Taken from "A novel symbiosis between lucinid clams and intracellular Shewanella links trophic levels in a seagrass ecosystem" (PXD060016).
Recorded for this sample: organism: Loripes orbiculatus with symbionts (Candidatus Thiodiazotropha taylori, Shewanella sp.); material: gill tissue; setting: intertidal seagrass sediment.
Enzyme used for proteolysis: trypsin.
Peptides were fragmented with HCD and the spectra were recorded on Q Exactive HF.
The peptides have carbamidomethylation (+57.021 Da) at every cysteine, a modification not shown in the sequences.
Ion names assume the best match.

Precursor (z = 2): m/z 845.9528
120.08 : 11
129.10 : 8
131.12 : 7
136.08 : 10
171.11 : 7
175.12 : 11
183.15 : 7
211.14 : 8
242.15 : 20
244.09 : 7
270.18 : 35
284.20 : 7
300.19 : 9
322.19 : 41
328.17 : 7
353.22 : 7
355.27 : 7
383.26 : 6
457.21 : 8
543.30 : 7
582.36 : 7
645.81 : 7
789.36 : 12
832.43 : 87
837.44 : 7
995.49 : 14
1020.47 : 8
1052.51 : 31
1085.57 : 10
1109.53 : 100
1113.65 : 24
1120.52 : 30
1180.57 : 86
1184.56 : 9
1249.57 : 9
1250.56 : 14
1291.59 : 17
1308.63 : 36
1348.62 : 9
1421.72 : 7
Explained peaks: 120.08 immonium F | 129.10 a2 | 136.08 immonium Y | 171.11 int GI | 175.12 y1 | 242.15 int LQ | 270.18 b3 | 284.20 int GIL | 322.19 y2 | 355.27 a4 | 383.26 b4 | 582.36 b6 | 645.81 y12-H2O 2+ | 832.43 y7 | 837.44 precursor-NH3 2+ | 995.49 y8 | 1052.51 y9 | 1109.53 y10 | 1180.57 y11 | 1291.59 y12-NH3 | 1308.63 y12 | 1421.72 y13
Leading candidate: VGILQAGGYPANIDFR [very high]
Error: +4.3 ppm